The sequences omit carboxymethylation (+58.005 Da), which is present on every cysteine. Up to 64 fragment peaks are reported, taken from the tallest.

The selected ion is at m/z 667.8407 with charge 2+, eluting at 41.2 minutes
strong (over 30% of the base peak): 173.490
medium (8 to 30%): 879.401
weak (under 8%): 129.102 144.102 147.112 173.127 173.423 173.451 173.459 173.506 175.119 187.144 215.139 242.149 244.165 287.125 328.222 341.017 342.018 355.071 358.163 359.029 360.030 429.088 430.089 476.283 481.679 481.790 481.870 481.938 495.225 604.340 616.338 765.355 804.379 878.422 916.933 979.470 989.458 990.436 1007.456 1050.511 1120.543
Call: TLIQNCGASTIR
Assignment confidence: 99%
Modified residues: only the fixed ones; Formula: C54H95N17O20S; Monoisotopic mass: 1333.6660 Da; Mass error: +0.6 ppm; Explained intensity: 24%; Precursor neutral mass: 1333.667 Da; Order not shown by the fragments: T1-L2, G7-A8, S9-I11
Fragment matches: y_1 (175.119) | a_2 (187.144) | b_2 (215.139) | b_3 (328.222) | y_4 (476.283) | y_9-H2O²⁺ (495.225) | y_6 (604.340) | y_7 (765.355) | y_8 (879.401) | y_9-NH3 (990.436) | y_9 (1007.456) | y_10 (1120.543)

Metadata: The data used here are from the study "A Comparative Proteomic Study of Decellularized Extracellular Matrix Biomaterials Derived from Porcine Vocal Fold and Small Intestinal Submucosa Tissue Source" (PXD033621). The sample analysed here came from Sus scrofa. Sample conditions: material: vocal fold; treatment: native (not decellularized). For digestion, trypsin was used. Instrument = Orbitrap Fusion.